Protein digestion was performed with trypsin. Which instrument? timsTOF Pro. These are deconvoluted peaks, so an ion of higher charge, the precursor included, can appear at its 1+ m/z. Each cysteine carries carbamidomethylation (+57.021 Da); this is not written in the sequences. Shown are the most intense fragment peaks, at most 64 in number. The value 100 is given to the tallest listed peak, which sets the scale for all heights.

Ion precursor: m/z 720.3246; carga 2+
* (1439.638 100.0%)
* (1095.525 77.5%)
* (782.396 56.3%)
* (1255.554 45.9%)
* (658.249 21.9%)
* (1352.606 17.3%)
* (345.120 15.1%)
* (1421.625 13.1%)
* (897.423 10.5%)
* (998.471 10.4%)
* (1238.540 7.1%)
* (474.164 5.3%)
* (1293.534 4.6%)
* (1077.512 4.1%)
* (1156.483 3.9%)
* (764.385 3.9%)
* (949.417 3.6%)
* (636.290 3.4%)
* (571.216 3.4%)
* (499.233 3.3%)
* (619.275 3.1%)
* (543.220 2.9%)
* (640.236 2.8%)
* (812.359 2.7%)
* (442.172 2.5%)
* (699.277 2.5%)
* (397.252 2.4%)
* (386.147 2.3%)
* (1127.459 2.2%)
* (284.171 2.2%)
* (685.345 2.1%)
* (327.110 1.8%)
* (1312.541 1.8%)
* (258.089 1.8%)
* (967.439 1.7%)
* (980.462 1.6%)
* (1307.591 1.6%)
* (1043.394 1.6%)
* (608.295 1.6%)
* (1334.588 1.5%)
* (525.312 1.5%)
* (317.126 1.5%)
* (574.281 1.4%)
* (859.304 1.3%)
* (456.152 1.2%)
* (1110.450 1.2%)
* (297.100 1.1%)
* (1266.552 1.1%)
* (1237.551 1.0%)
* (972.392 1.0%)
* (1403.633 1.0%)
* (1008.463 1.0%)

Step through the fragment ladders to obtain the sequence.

With a charge of 2+, the precursor at m/z 720.3246 amounts to 1438.635 Da as a neutral molecule.

The y ladder begins at 19.018 (water plus a proton) and is read from the C-terminus:
y2 284.171: +265.153 = a gap that could be H + K
y3 397.252: +113.081 = L/I
y4 525.312: +128.060 = Q
y5 685.345: +160.033 = C(+57.02)
y6 782.396: +97.051 = P
y7 897.423: +115.027 = D
y8 998.471: +101.048 = T
y9 1095.525: +97.054 = P
y10 1255.554: +160.029 = C(+57.02)
y11 1352.606: +97.052 = P
Final y -> MH+: 87.04 = S

We read the b series from the N-terminus, starting from a proton (1.007):
b? 345.120: +344.113 = unidentified residues
b? 442.172: +97.052 = P
b? 543.220: +101.048 = T
b? 658.249: +115.029 = D
b? 1043.394: +385.145 = unidentified residues
b? 1156.483: +113.089 = L/I
b? 1293.534: +137.051 = H
How far from the last b ion to MH+ minus water? 128.10 = K

The peptide SPCPTDPCQLHK is the match, with a theoretical mass of 1438.633 Da. Telling L from I takes more than these masses.

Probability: 0.99
Ion assignments: 284.17 is y2, 397.25 is y3, 525.31 is y4, 685.35 is y5, 782.40 is y6, 897.42 is y7, 998.47 is y8, 1095.53 is y9, 1255.55 is y10, 1352.61 is y11, 345.12 is b3, 442.17 is b4, 543.22 is b5, 658.25 is b6, 1043.39 is b9, 1156.48 is b10, 1293.53 is b11, 980.46 is y8-H2O, 1077.51 is y9-H2O, 1237.55 is y10-H2O, 1238.54 is y10-NH3, 619.28 is y10-H2O²⁺, 1334.59 is y11-H2O, 327.11 is b3-H2O, 640.24 is b6-H2O, 317.13 is a3, 1439.64 is precursor, 258.09 is int PC, 386.15 is int PCQ, 474.16 is int CPTD, 499.23 is int PCQL, 571.22 is int PCPTD, 636.29 is int PCQLH, 699.28 is int PTDPCQ